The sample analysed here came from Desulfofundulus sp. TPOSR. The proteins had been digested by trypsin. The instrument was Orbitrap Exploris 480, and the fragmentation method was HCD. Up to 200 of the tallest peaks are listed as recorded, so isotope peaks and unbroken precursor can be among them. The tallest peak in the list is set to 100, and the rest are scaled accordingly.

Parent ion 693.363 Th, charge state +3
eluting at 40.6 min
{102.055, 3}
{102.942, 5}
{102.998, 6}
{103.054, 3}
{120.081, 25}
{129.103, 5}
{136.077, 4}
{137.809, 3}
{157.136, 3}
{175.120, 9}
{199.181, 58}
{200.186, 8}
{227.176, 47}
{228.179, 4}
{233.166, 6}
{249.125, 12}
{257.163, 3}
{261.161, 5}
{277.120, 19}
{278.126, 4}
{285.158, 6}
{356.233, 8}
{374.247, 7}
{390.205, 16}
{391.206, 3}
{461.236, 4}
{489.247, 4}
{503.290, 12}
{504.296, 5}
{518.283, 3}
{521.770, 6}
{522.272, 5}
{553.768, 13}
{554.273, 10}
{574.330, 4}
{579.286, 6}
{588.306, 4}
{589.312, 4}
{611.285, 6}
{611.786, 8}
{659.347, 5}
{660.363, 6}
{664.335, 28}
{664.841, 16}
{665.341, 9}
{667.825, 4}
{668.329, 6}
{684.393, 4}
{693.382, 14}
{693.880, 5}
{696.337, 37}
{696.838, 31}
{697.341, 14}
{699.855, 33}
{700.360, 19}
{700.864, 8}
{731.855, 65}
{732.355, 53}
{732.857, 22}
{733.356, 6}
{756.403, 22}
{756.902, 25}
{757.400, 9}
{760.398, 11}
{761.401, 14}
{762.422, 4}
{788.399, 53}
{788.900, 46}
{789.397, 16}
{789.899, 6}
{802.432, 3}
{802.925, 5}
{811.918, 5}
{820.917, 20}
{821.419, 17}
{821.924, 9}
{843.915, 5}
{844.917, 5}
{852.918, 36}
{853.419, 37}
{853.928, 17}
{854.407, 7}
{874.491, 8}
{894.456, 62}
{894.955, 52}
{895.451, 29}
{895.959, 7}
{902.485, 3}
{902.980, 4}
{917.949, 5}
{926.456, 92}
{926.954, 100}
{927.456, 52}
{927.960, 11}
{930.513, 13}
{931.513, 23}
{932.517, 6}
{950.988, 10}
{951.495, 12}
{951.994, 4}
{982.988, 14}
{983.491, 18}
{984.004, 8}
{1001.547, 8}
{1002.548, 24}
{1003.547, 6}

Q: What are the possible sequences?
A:
#1 ILFELAGIDEEVAREAM(ox)R	very strong

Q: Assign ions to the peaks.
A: 926.95: y16^2 13C, 926.46: y16^2, 731.86: y13^2, 894.46: y16-CH4SO^2, 199.18: a2, 732.36: y13^2 13C, 788.40: y14^2, 894.96: y16-CH4SO^2 13C, 927.46: y16^2 13C2, 227.18: b2, 788.90: y14^2 13C, 853.42: y15^2 13C, 696.34: y12^2, 852.92: y15^2, 699.86: y13-CH4SO^2, 696.84: y12^2 13C, 895.45: y16-CH4SO^2 13C2, 664.34: y12-CH4SO^2, 120.08: F immonium, 756.90: y14-CH4SO^2 13C, 756.40: y14-CH4SO^2, 732.86: y13^2 13C2, 820.92: y15-CH4SO^2, 277.12: FE internal, 700.36: y13-CH4SO^2 13C, 983.49: y17^2 13C, 821.42: y15-CH4SO^2 13C, 853.93: y15^2 13C2, 789.40: y14^2 13C2, 664.84: y12-CH4SO^2 13C, 390.21: LFE internal, 697.34: y12^2 13C2, 982.99: y17^2, 553.77: y9^2, 503.29: b4, 249.13: FE-CO internal, 927.96: y16^2 13C3, 554.27: y9^2 13C, 665.34: y12-CH4SO^2 13C2, 175.12: y1, 821.92: y15-CH4SO^2 13C2, 757.40: y14-CH4SO^2 13C2, 700.86: y13-CH4SO^2 13C2, 611.79: y10^2 13C, 200.19: a2 13C, 356.23: b3-H2O, 374.25: b3, 895.96: y16-CH4SO^2 13C3, 611.29: y10^2, 521.77: y9-CH4SO^2, 733.36: y13^2 13C3, 789.90: y14^2 13C3, 579.29: y10-CH4SO^2, 233.17: LF-CO internal, 668.33: y11^2 13C, 261.16: LF internal, 522.27: y9-CH4SO^2 13C, 504.30: b4 13C, 843.92: y15-H2O^2, 917.95: y16-NH3^2, 228.18: b2 13C, 278.13: FE internal 13C, 667.83: y11^2, 489.25: y8^2, 102.06: E immonium, 391.21: LFE internal 13C

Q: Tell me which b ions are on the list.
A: b2, b3 and b4.

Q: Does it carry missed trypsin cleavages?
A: Count: 1. Location: after R14.